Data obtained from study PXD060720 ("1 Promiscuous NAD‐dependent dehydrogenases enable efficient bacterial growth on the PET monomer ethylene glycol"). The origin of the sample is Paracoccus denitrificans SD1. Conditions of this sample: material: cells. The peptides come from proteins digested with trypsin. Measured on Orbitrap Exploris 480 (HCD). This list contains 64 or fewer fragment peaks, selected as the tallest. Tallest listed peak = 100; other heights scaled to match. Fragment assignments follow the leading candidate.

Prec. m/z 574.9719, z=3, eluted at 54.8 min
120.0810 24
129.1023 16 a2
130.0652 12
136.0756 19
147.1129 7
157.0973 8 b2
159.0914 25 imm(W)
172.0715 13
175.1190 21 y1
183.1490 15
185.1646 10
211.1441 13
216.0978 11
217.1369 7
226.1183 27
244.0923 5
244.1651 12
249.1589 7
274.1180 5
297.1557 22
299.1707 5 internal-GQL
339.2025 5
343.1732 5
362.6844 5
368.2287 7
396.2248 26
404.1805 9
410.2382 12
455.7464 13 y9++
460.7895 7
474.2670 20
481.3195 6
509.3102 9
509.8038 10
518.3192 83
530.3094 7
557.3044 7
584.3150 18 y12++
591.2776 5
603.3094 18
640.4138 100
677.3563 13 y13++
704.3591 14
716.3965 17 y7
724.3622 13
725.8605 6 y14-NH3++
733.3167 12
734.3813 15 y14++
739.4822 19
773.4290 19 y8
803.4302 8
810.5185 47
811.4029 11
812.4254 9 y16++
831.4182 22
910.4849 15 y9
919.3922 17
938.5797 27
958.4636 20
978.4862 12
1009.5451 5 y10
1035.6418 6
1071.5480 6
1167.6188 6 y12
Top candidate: VGVNWSAVHGQLSAAAR
Estimated probability: 99%
PTMs: none; Molecular formula: C75H119N25O22; Bonds covered: 10 of 16; Species: Paracoccus denitrificans; Observed mass: 1721.894 Da